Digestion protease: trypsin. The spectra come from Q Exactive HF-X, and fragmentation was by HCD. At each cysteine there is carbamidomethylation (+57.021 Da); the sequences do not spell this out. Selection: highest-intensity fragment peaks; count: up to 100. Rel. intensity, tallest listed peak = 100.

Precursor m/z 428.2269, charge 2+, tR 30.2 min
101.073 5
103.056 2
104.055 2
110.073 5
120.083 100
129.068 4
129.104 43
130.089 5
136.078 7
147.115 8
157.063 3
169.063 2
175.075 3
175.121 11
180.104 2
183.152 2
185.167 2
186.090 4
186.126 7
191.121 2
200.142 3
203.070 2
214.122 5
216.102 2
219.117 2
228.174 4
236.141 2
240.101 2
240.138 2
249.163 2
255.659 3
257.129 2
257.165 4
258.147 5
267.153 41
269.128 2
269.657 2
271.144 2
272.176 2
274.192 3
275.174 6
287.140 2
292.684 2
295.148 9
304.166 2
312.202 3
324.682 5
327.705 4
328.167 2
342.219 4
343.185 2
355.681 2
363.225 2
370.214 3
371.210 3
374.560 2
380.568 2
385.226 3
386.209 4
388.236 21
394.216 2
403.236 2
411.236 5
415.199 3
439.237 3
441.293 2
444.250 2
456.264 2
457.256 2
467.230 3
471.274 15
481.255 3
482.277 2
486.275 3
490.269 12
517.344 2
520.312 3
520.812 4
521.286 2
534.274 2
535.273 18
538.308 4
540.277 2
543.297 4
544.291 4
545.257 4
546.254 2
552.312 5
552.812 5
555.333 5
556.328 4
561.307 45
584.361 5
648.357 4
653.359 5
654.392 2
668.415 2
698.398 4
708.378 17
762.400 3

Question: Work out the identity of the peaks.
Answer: 147.115 is y1, 275.174 is y2, 403.236 is y3, 490.269 is y4, 561.307 is y5, 708.378 is y6, 295.148 is b2, 129.104 is y1-H2O, 130.089 is y1-NH3, 257.165 is y2-H2O, 258.147 is y2-NH3, 385.226 is y3-H2O, 386.209 is y3-NH3, 543.297 is y5-H2O, 267.153 is a2, 191.121 is int FA-CO, 216.102 is int SQ, 219.117 is int FA, 257.129 is int QQ, 269.128 is int ASQ-H2O, 287.140 is int ASQ, 415.199 is int ASQQ, 101.073 is imm Q, 120.083 is imm F

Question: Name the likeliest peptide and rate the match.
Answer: FFASQQK (0.99)

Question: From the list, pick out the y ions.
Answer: y1, y2, y3, y4, y5 and y6.

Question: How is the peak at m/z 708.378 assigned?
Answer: The ion at m/z 708.378 is y6, corresponding to the last 6 residues (FASQQK), charge 1+.

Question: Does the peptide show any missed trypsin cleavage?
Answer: The peptide contains none.